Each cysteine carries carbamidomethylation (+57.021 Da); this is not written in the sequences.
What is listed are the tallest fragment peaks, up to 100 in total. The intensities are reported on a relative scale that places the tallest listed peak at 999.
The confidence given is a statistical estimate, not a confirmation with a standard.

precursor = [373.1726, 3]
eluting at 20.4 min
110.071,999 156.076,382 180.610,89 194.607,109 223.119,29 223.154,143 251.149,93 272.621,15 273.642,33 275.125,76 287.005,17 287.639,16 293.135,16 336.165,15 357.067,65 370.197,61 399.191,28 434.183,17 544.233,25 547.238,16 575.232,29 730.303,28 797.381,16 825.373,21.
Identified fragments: 156.076 y1 +H | 293.135 y2 +H | 544.233 y5 +GGH | 272.621 y5++ | 730.303 y7 +GE | 434.183 y8++ +H | 251.149 b2 +HI | 194.607 b3++ +H | 223.119 b4++ +G | 287.639 b5++ +E | 825.373 b8 +GGH | 275.125 y2-H2O | 370.197 b3-H2O | 223.154 a2 | 797.381 a8 | 110.071 imm H
Peptide: HIHGEGGHHH
Match probability: 0.99
Modified residues: none; Monoisotopic mass: 1116.4962 Da; Precursor error: -0.2 ppm; Source protein: Peptidyl-prolyl cis-trans isomerase (slyD, Q88PS2); Organism: Pseudomonas putida; Order taken from the database: H1-I2, G6-H8

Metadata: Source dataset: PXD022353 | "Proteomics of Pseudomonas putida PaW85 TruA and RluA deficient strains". The biological source of the sample is Pseudomonas putida KT2440. Sample conditions: strain: PaW85 (KT2440 isogenic); material: whole cells; genotype: rluA deletion; medium: M9 glucose + casamino acids; time: mid-log phase. Proteins were proteolysed with trypsin. Instrument of acquisition: LTQ Orbitrap XL.